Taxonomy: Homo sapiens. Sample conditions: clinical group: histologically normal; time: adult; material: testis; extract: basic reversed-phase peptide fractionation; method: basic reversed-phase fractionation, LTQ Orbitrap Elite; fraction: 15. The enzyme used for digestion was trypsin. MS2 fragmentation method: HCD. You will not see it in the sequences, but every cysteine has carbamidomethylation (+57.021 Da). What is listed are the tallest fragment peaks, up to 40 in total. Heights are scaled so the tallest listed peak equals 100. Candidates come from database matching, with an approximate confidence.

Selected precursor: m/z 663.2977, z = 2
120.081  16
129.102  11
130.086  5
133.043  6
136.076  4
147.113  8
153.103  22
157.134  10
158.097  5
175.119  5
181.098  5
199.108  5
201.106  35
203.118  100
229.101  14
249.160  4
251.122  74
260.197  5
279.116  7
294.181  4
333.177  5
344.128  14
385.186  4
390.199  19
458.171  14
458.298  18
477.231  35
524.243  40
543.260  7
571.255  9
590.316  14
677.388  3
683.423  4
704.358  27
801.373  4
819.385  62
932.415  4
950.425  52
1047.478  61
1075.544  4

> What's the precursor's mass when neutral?
From (m/z − 1.00728) × 2 we get 1324.581 Da.

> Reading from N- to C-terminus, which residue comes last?
K (lysine).

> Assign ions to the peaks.
147.113 = y1 +K, 333.177 = y3 +GE, 390.199 = y4 +G, 477.231 = y5 +S, 590.316 = y6 +L, 704.358 = y7 +N, 819.385 = y8 +D, 950.425 = y9 +M, 1047.478 = y10 +P, 524.243 = y10^2+, 279.116 = b2 +FM, 129.102 = y1-H2O, 130.086 = y1-NH3, 801.373 = y8-H2O, 932.415 = y9-H2O, 251.122 = a2, 201.106 = int MP-CO, 229.101 = int MP, 344.128 = int PMD, 458.171 = int PMDN, 571.255 = int PMDNL, 120.081 = imm. F

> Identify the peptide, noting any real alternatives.
FMPMDNLSGGEK
Estimated confidence: confident

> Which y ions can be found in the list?
y1, y3, y4, y5, y6, y7, y8, y9 and y10.

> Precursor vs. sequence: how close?
Computed m/z 663.2969, giving +1.3 ppm error.

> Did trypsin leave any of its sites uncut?
No, none.

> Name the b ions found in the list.
b2.